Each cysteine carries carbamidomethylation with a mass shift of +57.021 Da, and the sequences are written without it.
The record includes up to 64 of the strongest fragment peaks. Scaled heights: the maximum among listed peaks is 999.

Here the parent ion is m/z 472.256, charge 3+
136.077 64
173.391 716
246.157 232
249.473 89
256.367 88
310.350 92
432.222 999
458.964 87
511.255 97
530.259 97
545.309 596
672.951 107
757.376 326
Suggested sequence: LENATLDLLGEAR - 90%
Modified residues: none
Theoretical neutral mass: 1413.7464 Da
Intensity explained: 63%
Cleavages seen: 4 of 12
From protein: Chaperonin GroEL (groEL2, A0A0D8FX83)
Position in protein: 307-319
Organism: Ferrimicrobium acidiphilum
Ions assigned: 246.157 [y2]; 432.222 [y4]; 511.255 [b5-H2O]; 545.309 [y5]; 757.376 [b7]

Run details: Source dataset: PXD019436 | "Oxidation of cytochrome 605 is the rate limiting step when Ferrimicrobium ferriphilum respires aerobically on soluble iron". Source species: Ferrimicrobium acidiphilum DSM 19497. Conditions of this sample: run type: fraction series; strain: DSM 19497; material: cells; fraction: basic reverse phase fraction 08. The protein sample was treated with trypsin for digestion. Acquisition: HCD on Orbitrap Fusion.